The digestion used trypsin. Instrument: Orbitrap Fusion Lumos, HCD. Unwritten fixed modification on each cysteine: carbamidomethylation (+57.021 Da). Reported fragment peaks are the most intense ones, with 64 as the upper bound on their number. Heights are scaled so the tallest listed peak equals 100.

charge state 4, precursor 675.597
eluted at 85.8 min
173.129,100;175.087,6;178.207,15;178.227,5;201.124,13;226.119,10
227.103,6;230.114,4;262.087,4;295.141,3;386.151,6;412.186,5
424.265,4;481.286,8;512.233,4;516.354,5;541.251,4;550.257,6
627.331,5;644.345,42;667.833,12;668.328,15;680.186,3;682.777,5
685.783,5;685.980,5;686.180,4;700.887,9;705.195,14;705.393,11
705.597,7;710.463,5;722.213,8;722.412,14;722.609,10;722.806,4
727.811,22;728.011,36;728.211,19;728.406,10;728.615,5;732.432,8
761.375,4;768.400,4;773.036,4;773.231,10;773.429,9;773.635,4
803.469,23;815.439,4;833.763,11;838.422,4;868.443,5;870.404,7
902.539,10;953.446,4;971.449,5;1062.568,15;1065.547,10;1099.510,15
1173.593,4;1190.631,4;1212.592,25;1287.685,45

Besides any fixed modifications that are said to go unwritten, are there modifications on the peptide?
Yes, it has oxidation on W9.

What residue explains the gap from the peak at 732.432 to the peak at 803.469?
A gap of 71.037 fits alanine (A), residue mass 71.037.

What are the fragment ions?
y4+ at 516.354, y6+ +TD at 732.432, y7+ +A at 803.469, y8+ +V at 902.539, y9+ +C at 1062.568, y10+ +Q at 1190.631, y11+ +P at 1287.685, y11++ at 644.345, y12++ +L at 700.887, y14++ +TQ at 815.439, y21+++ at 833.763, b2+ +SI at 201.124, b8+ at 868.443, y10-NH3+ at 1173.593, a2+ at 173.129, int(PQ) at 226.119, int(TQ) at 230.114, int(TC) at 262.087, int(PQC) at 386.151, int(TCIH) at 512.233

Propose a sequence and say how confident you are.
SITCIHGVW(ox)TQLPQCVATDQLKK
Conf.: 90%